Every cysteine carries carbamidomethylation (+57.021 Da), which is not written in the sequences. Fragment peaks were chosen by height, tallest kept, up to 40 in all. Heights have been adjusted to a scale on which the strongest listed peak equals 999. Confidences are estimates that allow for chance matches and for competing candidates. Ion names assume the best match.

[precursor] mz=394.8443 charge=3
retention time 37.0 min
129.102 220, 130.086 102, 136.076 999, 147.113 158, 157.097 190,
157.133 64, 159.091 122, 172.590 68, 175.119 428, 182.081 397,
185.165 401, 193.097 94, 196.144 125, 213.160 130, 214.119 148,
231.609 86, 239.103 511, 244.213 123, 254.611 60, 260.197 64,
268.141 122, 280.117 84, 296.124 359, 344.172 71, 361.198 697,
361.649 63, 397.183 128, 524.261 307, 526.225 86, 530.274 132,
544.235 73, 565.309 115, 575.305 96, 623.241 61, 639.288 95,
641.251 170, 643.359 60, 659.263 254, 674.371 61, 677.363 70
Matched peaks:
* 136.076 = imm(Y)
* 159.091 = imm(W)
* 172.590 = y2-NH3++
* 175.119 = y1
* 268.141 = b2-H2O
* 344.172 = y2-NH3
* 361.198 = y2
* 397.183 = b3-H2O
* 524.261 = y3
* 526.225 = b4-H2O
* 544.235 = b4
* 639.288 = y4
* 641.251 = b5-H2O
* 659.263 = b5
Peptide: EREEDYWR 0.99
Mods: none; Mass error: +0.8 ppm; Matched intensity: 48%; Backbone bonds with an ion: 4 of 7; Source protein: I/LWEQ domain protein (EHI_003930, C4M9B6); Precursor neutral mass: 1181.511 Da; Order not fixed by the main ion series: E1-E4

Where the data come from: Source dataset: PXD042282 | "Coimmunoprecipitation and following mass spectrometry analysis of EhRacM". The sample under study is from Entamoeba histolytica HM-1:IMSS. Sample conditions: strain: HM-1:IMSS; material: trophozoites; genotype: empty vector (pEhEx-HA mock); treatment: DSP crosslinking; medium: BIS medium; extract: anti-HA co-immunoprecipitation eluate. Digestion enzyme: trypsin. Source instrument: Orbitrap Fusion Lumos.